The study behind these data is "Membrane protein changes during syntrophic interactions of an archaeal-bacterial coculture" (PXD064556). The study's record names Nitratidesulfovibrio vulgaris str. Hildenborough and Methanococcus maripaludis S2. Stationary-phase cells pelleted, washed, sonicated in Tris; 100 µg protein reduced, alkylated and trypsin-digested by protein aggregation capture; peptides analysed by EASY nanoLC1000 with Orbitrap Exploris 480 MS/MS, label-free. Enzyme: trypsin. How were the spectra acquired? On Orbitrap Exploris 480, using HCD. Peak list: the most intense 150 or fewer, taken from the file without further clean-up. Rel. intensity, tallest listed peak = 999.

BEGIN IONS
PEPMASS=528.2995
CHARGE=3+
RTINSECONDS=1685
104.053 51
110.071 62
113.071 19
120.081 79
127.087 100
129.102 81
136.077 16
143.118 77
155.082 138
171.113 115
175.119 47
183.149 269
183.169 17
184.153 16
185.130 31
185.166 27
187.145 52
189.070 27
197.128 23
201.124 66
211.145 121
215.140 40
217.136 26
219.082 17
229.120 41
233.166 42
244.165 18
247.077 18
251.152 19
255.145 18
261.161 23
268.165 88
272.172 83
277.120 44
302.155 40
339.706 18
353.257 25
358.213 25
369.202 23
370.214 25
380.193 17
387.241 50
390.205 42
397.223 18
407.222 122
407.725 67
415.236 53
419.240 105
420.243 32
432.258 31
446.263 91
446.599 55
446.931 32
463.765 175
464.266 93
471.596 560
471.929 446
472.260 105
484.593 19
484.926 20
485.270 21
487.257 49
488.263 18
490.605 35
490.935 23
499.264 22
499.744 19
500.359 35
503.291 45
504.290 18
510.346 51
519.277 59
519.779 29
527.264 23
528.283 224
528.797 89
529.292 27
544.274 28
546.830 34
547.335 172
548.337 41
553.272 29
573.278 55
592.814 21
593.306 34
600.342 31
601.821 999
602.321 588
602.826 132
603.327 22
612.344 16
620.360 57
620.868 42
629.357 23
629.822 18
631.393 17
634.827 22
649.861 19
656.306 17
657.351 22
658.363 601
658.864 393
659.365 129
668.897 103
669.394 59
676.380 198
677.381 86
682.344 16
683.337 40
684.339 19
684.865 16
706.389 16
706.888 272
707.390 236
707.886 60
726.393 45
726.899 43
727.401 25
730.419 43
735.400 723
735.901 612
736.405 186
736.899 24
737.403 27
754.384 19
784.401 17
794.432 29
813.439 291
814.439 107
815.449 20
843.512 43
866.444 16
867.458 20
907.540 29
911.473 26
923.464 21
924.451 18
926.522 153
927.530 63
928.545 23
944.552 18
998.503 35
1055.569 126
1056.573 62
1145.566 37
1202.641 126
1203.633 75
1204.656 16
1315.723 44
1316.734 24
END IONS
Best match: IGPLFEIHEKFPR
Estimated probability: 99%
Mods: none
Calculated mass: 1581.8667 Da
Mass error: +6.3 ppm
Bond coverage: 12 of 12
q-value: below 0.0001
Protein's organism: Methanococcus maripaludis
Assigned peaks: y1+ 175.119, y2+ 272.172, y3+ 419.240, y4+ 547.335, y5+ 676.380, y6+ 813.439, y6++ 407.222, y7+ 926.522, y7++ 463.765, y8+ 1055.569, y9+ 1202.641, y9++ 601.821, y10+ 1315.723, y10++ 658.363, y11++ 706.888, y11+++ 471.596, y12++ 735.400, y12+++ 490.605, b2+ 171.113, b3+ 268.165, y2-NH3+ 255.145, y8-H2O++ 519.277, y9-H2O++ 592.814, y9-NH3++ 593.306, y12-H2O++ 726.393, a2+ 143.118, int GP-CO 127.087, int GP 155.082, int PL-CO 183.149, int PL 211.145, int LF-CO 233.166, int IH 251.152, int LF 261.161, int FE 277.120, int PLF 358.213, int EIH 380.193, int LFE 390.205, int GPLF 415.236, int PLFE 487.257, int LFEI 503.291, int FEIH 527.264, int PLFEI 600.342, int PLFEIH 737.403, imm. H 110.071, imm. F 120.081, int PL-CO iso1 184.153, y6++ iso1 407.725, y3+ iso1 420.243, y7++ iso1 464.266, y11+++ iso1 471.929, y11+++ iso2 472.260, int PLFE iso1 488.263, y12+++ iso1 490.935, int LFEI iso1 504.290, y8-H2O++ iso1 519.779, y4+ iso1 548.337, y9++ iso1 602.321, y9++ iso2 602.826, y9++ iso3 603.327, y10++ iso1 658.864, y10++ iso2 659.365, y5+ iso1 677.381, y11++ iso1 707.390, y11++ iso2 707.886, y12-H2O++ iso1 726.899, y12-H2O++ iso2 727.401, y12++ iso1 735.901, y12++ iso2 736.405, y6+ iso1 814.439, y6+ iso2 815.449, y7+ iso1 927.530, y8+ iso1 1056.573, y10+ iso1 1316.734